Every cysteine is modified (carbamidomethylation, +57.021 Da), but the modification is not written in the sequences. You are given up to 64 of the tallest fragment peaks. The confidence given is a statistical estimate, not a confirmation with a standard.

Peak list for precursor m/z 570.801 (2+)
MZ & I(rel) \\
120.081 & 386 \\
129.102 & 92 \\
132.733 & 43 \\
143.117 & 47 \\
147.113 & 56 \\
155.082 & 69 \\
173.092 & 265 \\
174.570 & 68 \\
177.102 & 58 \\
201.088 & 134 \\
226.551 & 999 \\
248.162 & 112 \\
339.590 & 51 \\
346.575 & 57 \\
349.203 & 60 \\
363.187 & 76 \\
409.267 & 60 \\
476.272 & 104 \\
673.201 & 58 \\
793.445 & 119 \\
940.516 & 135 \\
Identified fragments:
imm. F	120.08
y1-H2O	129.10
y1	147.11
a2	173.09
b2	201.09
y2	248.16
y3	363.19
y4	476.27
y7	793.45
y8	940.52
Best candidate: AEFGFLLDTK [0.99]
Mods: none; Matched intensity: 48%; Measured neutral mass: 1139.587 Da; Order not shown by the fragments: A1-E2, G4-L6

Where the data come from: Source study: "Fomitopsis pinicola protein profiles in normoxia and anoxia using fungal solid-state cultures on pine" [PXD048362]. Taxon: Fomitopsis pinicola. The protein sample was treated with trypsin for digestion. Acquisition was done on Orbitrap Exploris 480.